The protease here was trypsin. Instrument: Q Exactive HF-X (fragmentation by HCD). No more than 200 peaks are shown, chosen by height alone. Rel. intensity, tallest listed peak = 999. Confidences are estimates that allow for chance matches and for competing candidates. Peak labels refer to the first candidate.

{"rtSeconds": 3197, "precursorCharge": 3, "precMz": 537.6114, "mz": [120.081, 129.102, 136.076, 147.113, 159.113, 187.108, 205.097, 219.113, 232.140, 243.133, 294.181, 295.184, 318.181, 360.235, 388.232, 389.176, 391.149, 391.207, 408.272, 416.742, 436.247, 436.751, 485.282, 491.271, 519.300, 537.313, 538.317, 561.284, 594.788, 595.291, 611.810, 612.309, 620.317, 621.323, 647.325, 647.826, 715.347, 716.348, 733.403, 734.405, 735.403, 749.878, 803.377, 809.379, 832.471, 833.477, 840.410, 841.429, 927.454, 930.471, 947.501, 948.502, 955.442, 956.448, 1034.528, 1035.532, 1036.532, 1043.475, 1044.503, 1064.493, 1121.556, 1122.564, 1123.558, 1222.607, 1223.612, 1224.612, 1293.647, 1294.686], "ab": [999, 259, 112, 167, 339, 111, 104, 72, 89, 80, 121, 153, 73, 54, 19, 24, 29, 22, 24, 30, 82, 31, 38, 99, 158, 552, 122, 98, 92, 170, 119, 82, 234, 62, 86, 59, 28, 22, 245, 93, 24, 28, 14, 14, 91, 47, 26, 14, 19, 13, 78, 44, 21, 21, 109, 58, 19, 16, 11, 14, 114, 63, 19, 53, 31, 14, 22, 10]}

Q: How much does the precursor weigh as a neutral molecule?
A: 1609.812 Da, from (m/z − 1.00728) × 3.

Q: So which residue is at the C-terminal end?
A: Arginine, symbol R.

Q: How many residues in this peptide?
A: 15 residues long.

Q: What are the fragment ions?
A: 232.14 is y2 +GR; 360.24 is y3 +K; 491.27 is y4 +M; 620.32 is y5 +E; 733.40 is y6 +I; 832.47 is y7 +V; 416.74 is y7++; 947.50 is y8 +D; 1034.53 is y9 +S; 1121.56 is y10 +S; 561.28 is y10++; 1222.61 is y11 +T; 611.81 is y11++; 1293.65 is y12 +A; 647.33 is y12++; 318.18 is b3 +LGF; 930.47 is y8-NH3; 205.10 is int GF; 219.11 is int FA; 243.13 is int IE; 391.15 is int TSSD; 120.08 is imm. F; 612.31 is y11++ iso1; 621.32 is y5 iso1; 647.83 is y12++ iso1; 734.41 is y6 iso1; 735.40 is y6 iso2; 833.48 is y7 iso1; 948.50 is y8 iso1; 1035.53 is y9 iso1; 1036.53 is y9 iso2; 1122.56 is y10 iso1; 1123.56 is y10 iso2; 1223.61 is y11 iso1; 1224.61 is y11 iso2

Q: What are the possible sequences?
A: LGFATSSDVIEMKGR
Chance of being right: 0.99

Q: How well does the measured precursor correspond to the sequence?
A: Error in ppm: -0.6 (calculated m/z 537.6117).

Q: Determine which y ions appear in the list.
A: y2, y3, y4, y5, y6, y7, y8, y9, y10, y11 and y12.

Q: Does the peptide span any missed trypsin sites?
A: The sequence shows 1: after K13.